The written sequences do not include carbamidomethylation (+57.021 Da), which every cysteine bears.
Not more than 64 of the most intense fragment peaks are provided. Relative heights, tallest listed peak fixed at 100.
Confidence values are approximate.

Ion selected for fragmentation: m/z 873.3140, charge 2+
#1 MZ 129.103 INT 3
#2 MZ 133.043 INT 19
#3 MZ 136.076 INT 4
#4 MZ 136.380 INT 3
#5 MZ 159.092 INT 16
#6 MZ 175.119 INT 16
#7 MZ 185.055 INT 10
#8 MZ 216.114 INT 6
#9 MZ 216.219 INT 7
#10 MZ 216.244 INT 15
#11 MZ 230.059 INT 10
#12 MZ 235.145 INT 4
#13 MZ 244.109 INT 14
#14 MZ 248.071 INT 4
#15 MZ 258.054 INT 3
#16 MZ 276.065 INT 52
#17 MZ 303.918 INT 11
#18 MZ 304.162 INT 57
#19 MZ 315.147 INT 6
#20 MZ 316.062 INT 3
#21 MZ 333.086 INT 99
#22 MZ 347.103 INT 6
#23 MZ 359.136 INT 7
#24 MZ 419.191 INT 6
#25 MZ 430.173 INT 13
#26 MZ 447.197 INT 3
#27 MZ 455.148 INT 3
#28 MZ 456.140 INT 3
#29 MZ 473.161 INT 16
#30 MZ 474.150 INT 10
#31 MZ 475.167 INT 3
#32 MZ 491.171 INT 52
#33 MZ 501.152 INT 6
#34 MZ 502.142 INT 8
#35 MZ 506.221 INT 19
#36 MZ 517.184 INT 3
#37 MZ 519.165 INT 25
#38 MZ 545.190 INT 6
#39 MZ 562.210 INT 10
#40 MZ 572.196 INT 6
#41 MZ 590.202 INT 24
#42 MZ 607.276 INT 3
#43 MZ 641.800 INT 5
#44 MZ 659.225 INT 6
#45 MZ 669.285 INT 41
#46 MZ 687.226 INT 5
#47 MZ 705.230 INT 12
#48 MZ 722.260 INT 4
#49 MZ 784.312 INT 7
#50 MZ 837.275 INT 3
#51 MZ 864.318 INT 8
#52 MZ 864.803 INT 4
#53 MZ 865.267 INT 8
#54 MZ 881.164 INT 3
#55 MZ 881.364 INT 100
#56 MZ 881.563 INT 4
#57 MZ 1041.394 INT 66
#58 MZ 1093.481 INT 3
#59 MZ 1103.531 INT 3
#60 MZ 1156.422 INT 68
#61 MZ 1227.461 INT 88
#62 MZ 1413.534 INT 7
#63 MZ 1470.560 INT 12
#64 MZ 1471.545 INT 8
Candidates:
1. CDGWADCPDYSDER (very strong, 99%)
Elemental formula: C70H96N20O29S2
Source protein: Suppressor of tumorigenicity 14 protein homolog (St14, P56677)
Location: 471-484
Interpreted peaks: a1 at 133.043, immonium Y at 136.076, immonium W at 159.092, y1 at 175.119, internal GW-CO at 216.114, internal GW at 244.109, a2 at 248.071, b2-H2O at 258.054, b2 at 276.065, y2 at 304.162, internal GWA at 315.147, b3 at 333.086, internal ADC at 347.103, internal DGW at 359.136, y3 at 419.191, internal DGWA at 430.173, a4 at 491.171, b4-H2O at 501.152, y4 at 506.221, b4 at 519.165, a5 at 562.210, b5-H2O at 572.196, b5 at 590.202, y5 at 669.285, b6-H2O at 687.226, b6 at 705.230, y6 at 784.312, parent-NH3++ at 864.803, b7 at 865.267, y7 at 881.364, y8 at 1041.394, y9 at 1156.422, y10 at 1227.461, y11 at 1413.534, y12 at 1470.560

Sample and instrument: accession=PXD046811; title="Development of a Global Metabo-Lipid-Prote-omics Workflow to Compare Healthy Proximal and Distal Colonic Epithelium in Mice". Source organism: Mus musculus. Sample details: genotype: wild type; health: healthy. Proteins were subjected to digestion with trypsin. Spectra from Q Exactive HF-X, fragmentation method HCD.